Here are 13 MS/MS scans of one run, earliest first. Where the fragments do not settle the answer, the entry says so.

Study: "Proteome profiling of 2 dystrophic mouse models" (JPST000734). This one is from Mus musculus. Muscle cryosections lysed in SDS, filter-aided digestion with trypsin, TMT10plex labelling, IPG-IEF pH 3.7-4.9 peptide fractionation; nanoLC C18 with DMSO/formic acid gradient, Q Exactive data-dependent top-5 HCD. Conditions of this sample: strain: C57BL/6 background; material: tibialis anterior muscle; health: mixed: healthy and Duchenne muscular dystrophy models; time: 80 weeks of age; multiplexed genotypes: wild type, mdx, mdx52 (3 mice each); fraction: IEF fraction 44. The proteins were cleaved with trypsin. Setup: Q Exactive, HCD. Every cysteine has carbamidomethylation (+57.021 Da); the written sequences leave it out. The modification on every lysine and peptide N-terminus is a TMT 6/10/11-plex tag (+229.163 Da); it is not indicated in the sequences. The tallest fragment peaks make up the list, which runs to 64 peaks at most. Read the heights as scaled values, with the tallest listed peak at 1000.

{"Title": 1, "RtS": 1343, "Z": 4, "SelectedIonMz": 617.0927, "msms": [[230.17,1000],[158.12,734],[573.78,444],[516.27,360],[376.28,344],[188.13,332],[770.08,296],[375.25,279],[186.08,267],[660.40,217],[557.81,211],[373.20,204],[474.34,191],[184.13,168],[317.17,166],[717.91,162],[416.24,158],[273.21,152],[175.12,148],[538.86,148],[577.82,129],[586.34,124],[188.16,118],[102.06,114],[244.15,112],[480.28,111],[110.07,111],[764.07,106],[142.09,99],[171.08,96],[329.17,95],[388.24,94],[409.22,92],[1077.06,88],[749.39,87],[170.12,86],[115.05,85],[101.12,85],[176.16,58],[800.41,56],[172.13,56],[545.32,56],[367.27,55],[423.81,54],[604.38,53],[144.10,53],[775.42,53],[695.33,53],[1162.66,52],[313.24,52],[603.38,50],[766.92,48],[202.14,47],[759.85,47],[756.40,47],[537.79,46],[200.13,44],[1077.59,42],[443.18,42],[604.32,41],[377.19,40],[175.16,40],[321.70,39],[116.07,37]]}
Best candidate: GETSGRVDDNEETIKK, probability 0.99
Molecular formula: C95[13C]12H180N25[15N]3O37; Precursor mass error: +1.6 ppm; Source protein: Adenylate kinase isoenzyme 1 (Ak1, Q9R0Y5)
Fragment assignments: 230.17 -> whole tag, 573.78 -> b9++, 516.27 -> b8++, 376.28 -> y1+, 660.40 -> y7++, 474.34 -> y4++, 717.91 -> y8++, 416.24 -> b2+, 538.86 -> y5++, 102.06 -> immonium E, 388.24 -> a2+, 409.22 -> b6++, 800.41 -> b6-NH3+, 367.27 -> y2++, 423.81 -> y3++, 775.42 -> y9++, 695.33 -> b11++, 603.38 -> y6++, 759.85 -> b12++, 604.32 -> b4+

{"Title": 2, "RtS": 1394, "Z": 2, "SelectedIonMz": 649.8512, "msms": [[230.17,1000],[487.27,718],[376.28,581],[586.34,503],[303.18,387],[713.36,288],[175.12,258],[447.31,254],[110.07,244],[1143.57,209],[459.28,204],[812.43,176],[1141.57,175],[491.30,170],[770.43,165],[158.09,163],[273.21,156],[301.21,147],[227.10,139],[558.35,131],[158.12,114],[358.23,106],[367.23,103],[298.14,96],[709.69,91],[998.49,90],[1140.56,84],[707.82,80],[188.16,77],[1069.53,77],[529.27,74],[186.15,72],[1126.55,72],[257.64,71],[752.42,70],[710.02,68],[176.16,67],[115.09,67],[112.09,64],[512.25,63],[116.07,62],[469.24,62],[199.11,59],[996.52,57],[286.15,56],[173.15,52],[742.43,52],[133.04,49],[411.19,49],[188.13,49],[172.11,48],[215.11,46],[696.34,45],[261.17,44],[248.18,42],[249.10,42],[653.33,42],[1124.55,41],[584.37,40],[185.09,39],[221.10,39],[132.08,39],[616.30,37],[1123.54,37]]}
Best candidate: AGEVPSPEAGR, probability 0.99
Molecular formula: C52[13C]4H92N15[15N]O19; Precursor mass error: +3.8 ppm; Source protein: Mitochondrial fission process protein 1 (Mtfp1, Q9CRB8)
Fragment assignments: 230.17 -> whole tag, 487.27 -> b3+, 586.34 -> b4+, 303.18 -> y3+, 713.36 -> y7+, 175.12 -> y1+, 459.28 -> a3+, 812.43 -> y8+, 770.43 -> b6+, 158.09 -> y1-NH3+, 273.21 -> a1+, 301.21 -> b1+, 227.10 -> int(PE), 558.35 -> a4+, 358.23 -> b2+, 298.14 -> int(PEA), 998.49 -> y10+, 529.27 -> y5+, 752.42 -> b6-H2O+, 112.09 -> immonium R-NH3, 512.25 -> y5-NH3+, 199.11 -> int(PE-CO), 996.52 -> b8+, 286.15 -> y3-NH3+, 742.43 -> a6+, 411.19 -> int(PSPE), 215.11 -> y2-NH3+, 696.34 -> y7-NH3+, 185.09 -> int(PS), 616.30 -> y6+

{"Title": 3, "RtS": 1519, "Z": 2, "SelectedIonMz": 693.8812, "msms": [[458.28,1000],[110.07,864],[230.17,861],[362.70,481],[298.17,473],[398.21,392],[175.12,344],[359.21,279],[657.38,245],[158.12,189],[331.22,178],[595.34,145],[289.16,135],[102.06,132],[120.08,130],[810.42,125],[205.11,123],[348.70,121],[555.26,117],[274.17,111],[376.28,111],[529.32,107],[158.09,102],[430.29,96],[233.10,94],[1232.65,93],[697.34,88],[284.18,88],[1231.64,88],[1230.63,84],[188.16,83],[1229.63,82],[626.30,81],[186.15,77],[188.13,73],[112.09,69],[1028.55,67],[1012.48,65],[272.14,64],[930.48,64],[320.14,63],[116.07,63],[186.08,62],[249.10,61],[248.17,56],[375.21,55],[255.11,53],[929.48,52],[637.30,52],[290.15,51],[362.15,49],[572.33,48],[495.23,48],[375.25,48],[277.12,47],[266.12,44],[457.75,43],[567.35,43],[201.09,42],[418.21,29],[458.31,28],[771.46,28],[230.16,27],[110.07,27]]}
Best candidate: EVAQLQAENR, probability 0.99
Molecular formula: C55[13C]4H100N17[15N]O20; Precursor mass error: +0.9 ppm; Source protein: Threonine--tRNA ligase 2, cytoplasmic (Tars3, Q8BLY2)
Fragment assignments: 458.28 -> b2+, 230.17 -> whole tag, 175.12 -> y1+, 359.21 -> b1+, 657.38 -> b4+, 331.22 -> a1+, 289.16 -> y2+, 102.06 -> immonium E, 529.32 -> b3+, 158.09 -> y1-NH3+, 430.29 -> a2+, 112.09 -> immonium R-NH3, 1028.55 -> y9+, 272.14 -> y2-NH3+, 929.48 -> y8+, 418.21 -> y3+

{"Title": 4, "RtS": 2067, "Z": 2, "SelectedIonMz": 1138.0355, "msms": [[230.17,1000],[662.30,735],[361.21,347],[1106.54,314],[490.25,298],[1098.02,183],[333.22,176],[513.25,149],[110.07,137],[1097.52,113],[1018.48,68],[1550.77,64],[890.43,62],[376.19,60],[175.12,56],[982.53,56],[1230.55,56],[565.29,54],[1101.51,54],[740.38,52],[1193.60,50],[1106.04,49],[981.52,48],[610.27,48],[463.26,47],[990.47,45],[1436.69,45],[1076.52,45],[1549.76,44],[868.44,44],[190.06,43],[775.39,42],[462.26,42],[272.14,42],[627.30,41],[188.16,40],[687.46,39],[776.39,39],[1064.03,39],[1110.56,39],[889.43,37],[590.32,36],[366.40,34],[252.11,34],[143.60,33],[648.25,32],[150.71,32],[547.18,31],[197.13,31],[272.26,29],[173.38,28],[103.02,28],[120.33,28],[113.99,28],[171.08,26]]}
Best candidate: MEGDLNEM[+15.9949]EIQLNHSNR, probability 0.99
Molecular formula: C89[13C]4H152N27[15N]O34S2; Precursor mass error: -0.3 ppm
Fragment assignments: 230.17 -> whole tag, 662.30 -> b4+, 361.21 -> b1+, 490.25 -> b2+, 333.22 -> a1+, 513.25 -> y4+, 110.07 -> immonium H, 1018.48 -> b7+, 376.19 -> y3+, 175.12 -> y1+, 982.53 -> y8+ iso1, 1230.55 -> b9-CH4SO+, 1101.51 -> b8-CH4SO+, 740.38 -> y6+, 1193.60 -> y10-CH4SO+, 1106.04 -> parent-CH4SO++, 981.52 -> y8+, 610.27 -> y5-NH3+, 990.47 -> a7+, 1436.69 -> y12-CH4SO+, 868.44 -> y7+, 775.39 -> b5+, 462.26 -> a2+, 272.14 -> y2-NH3+, 627.30 -> y5+, 1110.56 -> y9+, 889.43 -> b6+, 252.11 -> int(NH)

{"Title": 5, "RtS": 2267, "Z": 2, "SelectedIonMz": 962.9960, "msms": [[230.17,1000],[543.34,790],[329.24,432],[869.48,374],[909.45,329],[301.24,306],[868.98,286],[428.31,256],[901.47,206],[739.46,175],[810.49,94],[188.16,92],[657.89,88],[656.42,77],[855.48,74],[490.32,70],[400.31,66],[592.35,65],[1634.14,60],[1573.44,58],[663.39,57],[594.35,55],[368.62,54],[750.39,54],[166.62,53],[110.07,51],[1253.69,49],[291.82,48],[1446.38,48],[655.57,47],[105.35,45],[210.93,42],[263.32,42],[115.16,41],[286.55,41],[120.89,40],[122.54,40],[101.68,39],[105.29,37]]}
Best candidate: unidentified

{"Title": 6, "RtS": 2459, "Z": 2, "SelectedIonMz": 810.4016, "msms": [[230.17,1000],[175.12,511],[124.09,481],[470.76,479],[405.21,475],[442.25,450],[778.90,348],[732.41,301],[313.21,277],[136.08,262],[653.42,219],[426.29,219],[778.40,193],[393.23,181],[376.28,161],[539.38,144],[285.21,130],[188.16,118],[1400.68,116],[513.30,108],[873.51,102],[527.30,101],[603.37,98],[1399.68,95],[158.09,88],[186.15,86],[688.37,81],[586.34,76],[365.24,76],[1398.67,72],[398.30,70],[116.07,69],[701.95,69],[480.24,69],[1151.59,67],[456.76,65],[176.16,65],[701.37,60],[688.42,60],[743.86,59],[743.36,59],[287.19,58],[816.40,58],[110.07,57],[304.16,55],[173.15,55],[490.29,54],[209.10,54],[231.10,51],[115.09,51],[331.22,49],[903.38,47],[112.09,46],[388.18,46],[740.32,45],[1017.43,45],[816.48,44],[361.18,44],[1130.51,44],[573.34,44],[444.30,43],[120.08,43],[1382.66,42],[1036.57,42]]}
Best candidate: M[+15.9949]LLNYGYDTER, probability 0.99
Molecular formula: C68[13C]4H111N16[15N]O23S; Precursor mass error: +1.4 ppm; Source protein: Ankyrin repeat and SOCS box protein 14 (Asb14, Q8C6Y6)
Fragment assignments: 230.17 -> whole tag, 175.12 -> y1+, 405.21 -> y3+, 778.90 -> parent-CH4SO++ iso1, 136.08 -> immonium Y, 653.42 -> b4-CH4SO+, 426.29 -> b2-CH4SO+, 778.40 -> parent-CH4SO++, 539.38 -> b3-CH4SO+, 873.51 -> b6-CH4SO+, 603.37 -> b3+, 158.09 -> y1-NH3+, 1151.59 -> b8-CH4SO+, 304.16 -> y2+, 490.29 -> b2+, 903.38 -> y7+, 112.09 -> immonium R-NH3, 388.18 -> y3-NH3+, 740.32 -> y6+, 1017.43 -> y8+, 816.48 -> b5-CH4SO+, 1130.51 -> y9+, 1036.57 -> b7-CH4SO+

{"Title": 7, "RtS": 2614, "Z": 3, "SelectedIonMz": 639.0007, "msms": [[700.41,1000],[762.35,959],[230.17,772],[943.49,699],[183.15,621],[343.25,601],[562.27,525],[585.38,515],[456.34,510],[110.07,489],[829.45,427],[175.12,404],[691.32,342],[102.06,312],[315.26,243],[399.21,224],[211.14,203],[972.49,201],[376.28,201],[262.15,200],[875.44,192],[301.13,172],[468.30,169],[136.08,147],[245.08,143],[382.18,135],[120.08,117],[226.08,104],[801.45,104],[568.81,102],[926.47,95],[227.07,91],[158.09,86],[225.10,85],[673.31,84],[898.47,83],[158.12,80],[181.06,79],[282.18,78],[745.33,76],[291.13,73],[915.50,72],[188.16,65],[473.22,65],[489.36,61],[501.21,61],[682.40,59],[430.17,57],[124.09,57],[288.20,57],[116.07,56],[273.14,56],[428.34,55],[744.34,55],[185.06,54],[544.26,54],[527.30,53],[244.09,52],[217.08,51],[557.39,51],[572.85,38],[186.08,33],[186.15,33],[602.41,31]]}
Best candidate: ILEDENPLAEYHSR, probability 0.99
Molecular formula: C81[13C]4H132N21[15N]O28; Precursor mass error: +6.1 ppm; Source protein: Activating signal cointegrator 1 (Trip4, Q9QXN3)
Fragment assignments: 700.41 -> b4+, 762.35 -> y6+, 230.17 -> whole tag, 943.49 -> b6+, 183.15 -> int(PL-CO), 343.25 -> b1+, 562.27 -> y4+, 585.38 -> b3+, 456.34 -> b2+, 110.07 -> immonium H, 829.45 -> b5+, 175.12 -> y1+, 691.32 -> y5+, 102.06 -> immonium E, 315.26 -> a1+, 399.21 -> y3+, 211.14 -> int(PL), 972.49 -> y8+, 262.15 -> y2+, 875.44 -> y7+, 301.13 -> int(YH), 136.08 -> immonium Y, 245.08 -> int(ED), 382.18 -> y3-NH3+, 226.08 -> int(EN-H2O), 801.45 -> a5+, 926.47 -> b6-NH3+, 227.07 -> int(ED-H2O), 158.09 -> y1-NH3+, 225.10 -> int(HS), 673.31 -> y5-H2O+, 282.18 -> int(PLA), 745.33 -> y6-NH3+, 915.50 -> a6+, 501.21 -> int(AEYH), 682.40 -> b4-H2O+, 430.17 -> int(EYH), 273.14 -> int(YH-CO), 428.34 -> a2+, 744.34 -> y6-H2O+, 544.26 -> y4-H2O+, 244.09 -> int(EN), 217.08 -> int(ED-CO), 557.39 -> a3+

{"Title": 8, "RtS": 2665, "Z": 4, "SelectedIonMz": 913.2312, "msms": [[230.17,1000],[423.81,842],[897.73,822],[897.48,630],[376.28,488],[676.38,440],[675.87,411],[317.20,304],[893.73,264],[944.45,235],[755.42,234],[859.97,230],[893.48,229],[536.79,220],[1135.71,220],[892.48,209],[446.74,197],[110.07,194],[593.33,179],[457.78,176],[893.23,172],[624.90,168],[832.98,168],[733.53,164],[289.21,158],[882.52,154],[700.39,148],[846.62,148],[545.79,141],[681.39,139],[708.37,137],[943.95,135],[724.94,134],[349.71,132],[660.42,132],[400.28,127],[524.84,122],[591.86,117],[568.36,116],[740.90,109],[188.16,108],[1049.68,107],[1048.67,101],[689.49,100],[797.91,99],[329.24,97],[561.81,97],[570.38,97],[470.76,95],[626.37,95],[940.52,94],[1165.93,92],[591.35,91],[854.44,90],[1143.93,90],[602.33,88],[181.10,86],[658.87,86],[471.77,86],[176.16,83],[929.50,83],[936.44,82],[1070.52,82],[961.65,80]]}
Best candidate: SPQRPFPM[+15.9949]IDENNDVSEEALSSDIKK, probability 0.99
Molecular formula: C149[13C]12H260N37[15N]3O53S; Precursor mass error: +1.2 ppm
Fragment assignments: 230.17 -> whole tag, 423.81 -> y3++, 376.28 -> y1+, 317.20 -> b1+, 944.45 -> b14++ iso1, 1135.71 -> y6+, 624.90 -> y7++, 832.98 -> y11++, 733.53 -> y2+, 289.21 -> a1+, 882.52 -> y12++, 846.62 -> y3+, 681.39 -> b4-NH3+, 943.95 -> b14++, 724.94 -> y9++, 349.71 -> b4++, 660.42 -> y8++, 524.84 -> y5++, 568.36 -> y6++, 1049.68 -> y5+ iso1, 1048.67 -> y5+, 471.77 -> b6++, 961.65 -> y4+

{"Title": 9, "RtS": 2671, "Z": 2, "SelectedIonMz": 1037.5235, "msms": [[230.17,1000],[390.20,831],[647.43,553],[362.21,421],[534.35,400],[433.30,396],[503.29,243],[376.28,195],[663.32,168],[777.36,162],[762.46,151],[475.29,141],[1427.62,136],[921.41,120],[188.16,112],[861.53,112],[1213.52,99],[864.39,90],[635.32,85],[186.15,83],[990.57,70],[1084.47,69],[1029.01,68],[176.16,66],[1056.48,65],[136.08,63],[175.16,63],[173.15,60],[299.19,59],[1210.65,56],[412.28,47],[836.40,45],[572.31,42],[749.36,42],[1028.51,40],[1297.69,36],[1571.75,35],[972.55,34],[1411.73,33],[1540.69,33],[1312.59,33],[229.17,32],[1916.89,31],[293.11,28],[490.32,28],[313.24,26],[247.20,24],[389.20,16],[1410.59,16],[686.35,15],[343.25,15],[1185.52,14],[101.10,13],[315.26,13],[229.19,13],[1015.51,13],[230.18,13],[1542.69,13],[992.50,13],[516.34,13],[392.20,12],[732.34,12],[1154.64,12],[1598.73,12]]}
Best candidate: CICNSGYEVDITGK, probability 0.99
Molecular formula: C82[13C]8H146N20[15N]2O29S2; Precursor mass error: +2.3 ppm; Source protein: Fibrillin-1 (Fbn1, Q61554)
Fragment assignments: 230.17 -> whole tag, 390.20 -> b1+, 647.43 -> y4+, 362.21 -> a1+, 534.35 -> y3+, 433.30 -> y2+, 503.29 -> b2+, 376.28 -> y1+, 663.32 -> b3+, 777.36 -> b4+, 762.46 -> y5+, 475.29 -> a2+, 1427.62 -> b10+, 921.41 -> b6+, 861.53 -> y6+, 1213.52 -> b8+, 864.39 -> b5+, 635.32 -> a3+, 990.57 -> y7+, 1084.47 -> b7+, 1029.01 -> parent-NH3++, 1056.48 -> a7+, 136.08 -> immonium Y, 1210.65 -> y9+, 836.40 -> a5+, 749.36 -> a4+, 1028.51 -> parent-H2O++, 1297.69 -> y10+, 1571.75 -> y12+, 972.55 -> y7-H2O+, 1411.73 -> y11+, 1540.69 -> b11+, 1312.59 -> b9+, 293.11 -> int(YE), 1410.59 -> b10-NH3+, 1185.52 -> a8+, 516.34 -> y3-H2O+

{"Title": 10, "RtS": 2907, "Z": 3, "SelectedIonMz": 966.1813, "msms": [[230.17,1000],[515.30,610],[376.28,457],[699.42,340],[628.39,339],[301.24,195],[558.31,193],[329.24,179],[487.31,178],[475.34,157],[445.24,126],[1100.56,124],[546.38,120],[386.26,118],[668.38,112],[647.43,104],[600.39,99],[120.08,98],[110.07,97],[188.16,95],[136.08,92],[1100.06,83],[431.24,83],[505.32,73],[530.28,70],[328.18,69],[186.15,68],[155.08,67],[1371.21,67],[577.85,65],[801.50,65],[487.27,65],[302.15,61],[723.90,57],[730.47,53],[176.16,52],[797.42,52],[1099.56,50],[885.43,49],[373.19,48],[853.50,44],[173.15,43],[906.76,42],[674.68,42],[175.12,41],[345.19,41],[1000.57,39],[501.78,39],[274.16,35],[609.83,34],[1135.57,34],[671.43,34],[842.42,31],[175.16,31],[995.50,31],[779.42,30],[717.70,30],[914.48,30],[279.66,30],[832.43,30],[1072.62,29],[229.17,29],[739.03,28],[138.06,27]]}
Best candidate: VGEIAPGFAYSEYEKEYEK, probability 0.99
Molecular formula: C126[13C]12H205N24[15N]3O40; Precursor mass error: +2.4 ppm; Source protein: Titin (Ttn, A2ASS6)
Fragment assignments: 230.17 -> whole tag, 515.30 -> b3+, 376.28 -> y1+, 699.42 -> b5+, 628.39 -> b4+, 301.24 -> a1+, 329.24 -> b1+, 487.31 -> a3+, 1100.56 -> y14++ iso2, 386.26 -> b2+, 668.38 -> y3+, 600.39 -> a4+, 120.08 -> immonium F, 136.08 -> immonium Y, 1100.06 -> y14++ iso1, 505.32 -> y2+, 155.08 -> int(PG), 577.85 -> y5++, 302.15 -> int(PGF), 723.90 -> y7++, 797.42 -> y4+, 1099.56 -> y14++, 373.19 -> int(APGF), 853.50 -> b7+, 1000.57 -> b8+, 671.43 -> a5+, 779.42 -> y4-H2O+

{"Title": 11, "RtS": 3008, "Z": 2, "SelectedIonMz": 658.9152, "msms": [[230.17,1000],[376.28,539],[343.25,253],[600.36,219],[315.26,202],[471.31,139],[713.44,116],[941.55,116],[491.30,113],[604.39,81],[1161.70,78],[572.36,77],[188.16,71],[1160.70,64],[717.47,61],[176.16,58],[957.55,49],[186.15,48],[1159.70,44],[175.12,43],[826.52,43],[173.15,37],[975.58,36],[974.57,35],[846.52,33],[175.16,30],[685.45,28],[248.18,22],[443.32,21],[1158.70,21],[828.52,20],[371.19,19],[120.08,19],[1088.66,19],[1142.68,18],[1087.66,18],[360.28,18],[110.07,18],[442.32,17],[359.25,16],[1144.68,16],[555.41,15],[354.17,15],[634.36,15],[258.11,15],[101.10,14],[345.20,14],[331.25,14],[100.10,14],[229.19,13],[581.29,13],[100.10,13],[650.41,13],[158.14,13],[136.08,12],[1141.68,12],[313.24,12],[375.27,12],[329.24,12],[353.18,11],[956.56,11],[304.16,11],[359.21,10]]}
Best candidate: IQELLDK, probability 0.85; or LQELLDK, probability 0.15
Molecular formula: C54[13C]8H107N11[15N]2O17; Precursor mass error: +3.1 ppm
Fragment assignments (best match): 230.17 -> whole tag, 376.28 -> y1+, 343.25 -> b1+, 600.36 -> b3+, 315.26 -> a1+, 471.31 -> b2+, 713.44 -> b4+, 941.55 -> b6+, 491.30 -> y2+, 604.39 -> y3+, 572.36 -> a3+, 717.47 -> y4+, 957.55 -> y6-NH3+, 826.52 -> b5+, 975.58 -> y6+ iso1, 974.57 -> y6+, 846.52 -> y5+, 685.45 -> a4+, 443.32 -> a2+, 371.19 -> int(QEL), 359.25 -> y1-NH3+, 258.11 -> int(QE), 353.18 -> int(QEL-H2O), 956.56 -> y6-H2O+

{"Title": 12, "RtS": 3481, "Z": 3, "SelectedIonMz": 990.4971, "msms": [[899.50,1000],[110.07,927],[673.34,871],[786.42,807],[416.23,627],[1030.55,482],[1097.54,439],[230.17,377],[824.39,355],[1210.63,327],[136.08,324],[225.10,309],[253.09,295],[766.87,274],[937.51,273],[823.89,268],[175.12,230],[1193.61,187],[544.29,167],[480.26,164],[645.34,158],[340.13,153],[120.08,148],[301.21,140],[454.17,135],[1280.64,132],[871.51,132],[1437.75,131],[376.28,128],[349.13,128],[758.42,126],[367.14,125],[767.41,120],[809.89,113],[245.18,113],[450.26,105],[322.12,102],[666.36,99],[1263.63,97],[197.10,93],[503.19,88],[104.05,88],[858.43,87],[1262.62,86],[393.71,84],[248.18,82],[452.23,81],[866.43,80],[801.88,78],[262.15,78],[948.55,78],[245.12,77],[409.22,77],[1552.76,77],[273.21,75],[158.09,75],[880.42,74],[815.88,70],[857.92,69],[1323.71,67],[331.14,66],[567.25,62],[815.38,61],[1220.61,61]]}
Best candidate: ADQELLMYSHDNIICGITSVAFSR, probability 0.99
Molecular formula: C126[13C]4H206N33[15N]O41S2; Precursor mass error: +2.3 ppm; Source protein: Guanine nucleotide-binding protein G(I)/G(S)/G(T) subunit beta-2 (Gnb2, P62880)
Fragment assignments: 899.50 -> b6+, 110.07 -> immonium H, 673.34 -> b4+, 786.42 -> b5+, 416.23 -> b2+, 1030.55 -> b7+, 1097.54 -> y10+, 230.17 -> whole tag, 824.39 -> b12++ iso1, 1210.63 -> y11+, 136.08 -> immonium Y, 225.10 -> int(SH), 253.09 -> int(HD), 766.87 -> b11++, 937.51 -> y9+, 823.89 -> b12++, 175.12 -> y1+, 1193.61 -> b8+, 544.29 -> b3+, 480.26 -> y4+, 645.34 -> a4+, 340.13 -> int(SHD), 120.08 -> immonium F, 301.21 -> b1+, 454.17 -> int(SHDN), 1280.64 -> b9+, 871.51 -> a6+, 1437.75 -> y13+, 758.42 -> a5+, 367.14 -> int(HDN), 767.41 -> y7+, 322.12 -> int(SHD-H2O), 666.36 -> y6+, 1263.63 -> b9-H2O+ iso1, 197.10 -> int(SH-CO), 503.19 -> int(YSHD), 104.05 -> immonium M, 1262.62 -> b9-H2O+, 262.15 -> y2+, 245.12 -> y2-NH3+, 409.22 -> y3+, 273.21 -> a1+, 158.09 -> y1-NH3+, 815.88 -> b12-NH3++ iso1, 1323.71 -> y12+, 331.14 -> int(ICG), 815.38 -> b12-NH3++

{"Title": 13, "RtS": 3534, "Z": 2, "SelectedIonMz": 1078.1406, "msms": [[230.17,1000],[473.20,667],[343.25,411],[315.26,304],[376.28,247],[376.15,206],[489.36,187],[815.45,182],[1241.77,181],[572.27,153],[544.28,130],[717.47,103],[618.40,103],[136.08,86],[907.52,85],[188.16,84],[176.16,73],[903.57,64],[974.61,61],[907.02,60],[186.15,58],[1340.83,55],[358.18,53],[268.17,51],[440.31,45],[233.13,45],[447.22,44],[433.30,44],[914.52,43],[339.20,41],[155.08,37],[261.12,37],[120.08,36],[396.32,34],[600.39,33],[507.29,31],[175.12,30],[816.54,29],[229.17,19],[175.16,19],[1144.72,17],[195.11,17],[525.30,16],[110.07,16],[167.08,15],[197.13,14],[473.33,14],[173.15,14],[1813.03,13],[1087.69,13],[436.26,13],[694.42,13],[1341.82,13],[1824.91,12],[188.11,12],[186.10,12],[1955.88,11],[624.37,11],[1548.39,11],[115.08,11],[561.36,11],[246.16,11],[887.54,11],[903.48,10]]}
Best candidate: LPPYDVPGIASVVELK, probability 0.99
Molecular formula: C96[13C]8H169N19[15N]2O27; Precursor mass error: -1.8 ppm; Source protein: Nuclear pore complex protein Nup160 (Nup160, Q9Z0W3)
Fragment assignments: 230.17 -> whole tag, 473.20 -> int(PPYD), 343.25 -> b1+, 315.26 -> a1+, 376.28 -> y1+, 376.15 -> int(PYD), 489.36 -> y2+, 815.45 -> b5+, 1241.77 -> y10+, 572.27 -> int(PPYDV), 717.47 -> y4+, 618.40 -> y3+, 136.08 -> immonium Y, 907.52 -> y15++ iso1, 903.57 -> y6+, 974.61 -> y7+, 907.02 -> y15++, 1340.83 -> y11+, 358.18 -> int(PPY), 268.17 -> int(PGI), 440.31 -> b2+, 233.13 -> int(PY-CO), 914.52 -> b6+, 339.20 -> int(PGIA), 155.08 -> int(PG), 261.12 -> int(PY), 600.39 -> y3-H2O+, 816.54 -> y5+, 1144.72 -> y9+, 195.11 -> int(PP), 525.30 -> int(PGIASV), 197.13 -> int(VP), 1813.03 -> y15+, 1087.69 -> y8+